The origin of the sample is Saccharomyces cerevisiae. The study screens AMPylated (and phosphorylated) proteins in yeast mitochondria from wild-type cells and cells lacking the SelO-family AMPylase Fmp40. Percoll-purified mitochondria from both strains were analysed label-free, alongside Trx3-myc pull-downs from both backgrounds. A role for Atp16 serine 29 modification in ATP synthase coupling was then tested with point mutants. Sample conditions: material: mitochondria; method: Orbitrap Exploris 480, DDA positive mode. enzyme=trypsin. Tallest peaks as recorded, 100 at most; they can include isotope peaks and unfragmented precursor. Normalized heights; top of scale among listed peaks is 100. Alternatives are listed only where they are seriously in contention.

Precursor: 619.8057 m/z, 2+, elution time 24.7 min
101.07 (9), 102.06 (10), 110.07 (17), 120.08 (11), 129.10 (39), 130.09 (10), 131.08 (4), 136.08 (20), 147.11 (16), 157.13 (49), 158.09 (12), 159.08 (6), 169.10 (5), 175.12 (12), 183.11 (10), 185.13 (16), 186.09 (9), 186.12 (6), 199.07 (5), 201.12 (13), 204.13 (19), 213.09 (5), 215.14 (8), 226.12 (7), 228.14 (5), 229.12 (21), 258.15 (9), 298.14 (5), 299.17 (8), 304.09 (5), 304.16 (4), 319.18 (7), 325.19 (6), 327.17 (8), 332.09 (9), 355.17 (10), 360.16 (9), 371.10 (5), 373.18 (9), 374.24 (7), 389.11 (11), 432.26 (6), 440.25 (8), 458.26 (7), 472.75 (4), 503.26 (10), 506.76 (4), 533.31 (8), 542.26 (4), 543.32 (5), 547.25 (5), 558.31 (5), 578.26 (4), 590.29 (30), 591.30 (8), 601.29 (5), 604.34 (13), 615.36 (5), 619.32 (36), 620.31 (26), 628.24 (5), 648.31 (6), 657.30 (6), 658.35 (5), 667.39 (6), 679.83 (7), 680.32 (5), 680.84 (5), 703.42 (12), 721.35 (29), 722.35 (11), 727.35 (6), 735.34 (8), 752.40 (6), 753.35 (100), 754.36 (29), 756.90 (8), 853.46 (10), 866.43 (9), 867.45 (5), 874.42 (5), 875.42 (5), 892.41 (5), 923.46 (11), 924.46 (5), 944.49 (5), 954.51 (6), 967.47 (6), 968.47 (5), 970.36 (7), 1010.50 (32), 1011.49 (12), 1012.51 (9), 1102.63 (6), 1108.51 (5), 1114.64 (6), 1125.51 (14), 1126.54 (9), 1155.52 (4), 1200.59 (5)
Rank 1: LDSGIYSEAQR
Reliability: 0.99
Also possible: nothing close
Calculated mass: 1237.5939 Da
Precursor mass error: +2.4 ppm
Intensity explained: 36%
Backbone bonds with an ion: 8 of 10
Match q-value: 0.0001
Observed mass: 1237.597 Da
Ions assigned:
m/z 175.12: y1
m/z 503.26: y4
m/z 590.29: y5
m/z 753.35: y6
m/z 866.43: y7
m/z 923.46: y8
m/z 1010.50: y9
m/z 1125.51: y10
m/z 229.12: b2
m/z 373.18: b4
m/z 158.09: y1-NH3
m/z 735.34: y6-H2O
m/z 1108.51: y10-NH3
m/z 298.14: b3-H2O
m/z 355.17: b4-H2O
m/z 201.12: a2
m/z 258.15: SGI internal
m/z 101.07: immonium Q
m/z 102.06: immonium E
m/z 136.08: immonium Y
m/z 591.30: y5 isotope
m/z 754.36: y6 isotope
m/z 924.46: y8 isotope